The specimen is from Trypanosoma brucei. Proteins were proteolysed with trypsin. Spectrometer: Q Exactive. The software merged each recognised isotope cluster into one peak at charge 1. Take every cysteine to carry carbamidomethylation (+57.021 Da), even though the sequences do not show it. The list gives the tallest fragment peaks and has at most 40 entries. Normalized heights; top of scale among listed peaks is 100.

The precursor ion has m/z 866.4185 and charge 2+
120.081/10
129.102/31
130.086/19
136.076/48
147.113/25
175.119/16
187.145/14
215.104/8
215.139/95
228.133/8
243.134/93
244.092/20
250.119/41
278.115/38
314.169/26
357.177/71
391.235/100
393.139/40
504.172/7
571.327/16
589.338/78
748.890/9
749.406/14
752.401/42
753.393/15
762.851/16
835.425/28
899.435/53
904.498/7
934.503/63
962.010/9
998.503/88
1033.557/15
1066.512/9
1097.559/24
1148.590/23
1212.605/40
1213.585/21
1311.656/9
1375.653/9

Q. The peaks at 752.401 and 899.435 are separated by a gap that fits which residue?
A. With a residue mass of 147.035, methionine (M) with oxidation matches the gap of 147.034.

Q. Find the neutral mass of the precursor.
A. A neutral mass of 1730.822 Da follows from (m/z − 1.00728) × 2.

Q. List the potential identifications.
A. LENYDVVM(+15.99)YPTPFK (almost certain)

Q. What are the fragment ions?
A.
  120.081 immonium F
  129.102 y1-H2O
  130.086 y1-NH3
  136.076 immonium Y
  147.113 y1
  215.104 internal DV
  215.139 a2
  243.134 b2
  244.092 internal EN
  250.119 internal NY-CO
  278.115 internal NY
  314.169 internal DVV
  357.177 b3
  391.235 y3
  393.139 internal NYD
  571.327 y5-H2O
  589.338 y5
  752.401 y6
  899.435 y7
  934.503 y8-CH4SO
  998.503 y8
  1212.605 y10
  1311.656 y11-CH4SO
  1375.653 y11

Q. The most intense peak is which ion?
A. m/z 391.235: y3, the last 3 residues (PFK), charge 1+.

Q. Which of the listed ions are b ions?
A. b2 and b3.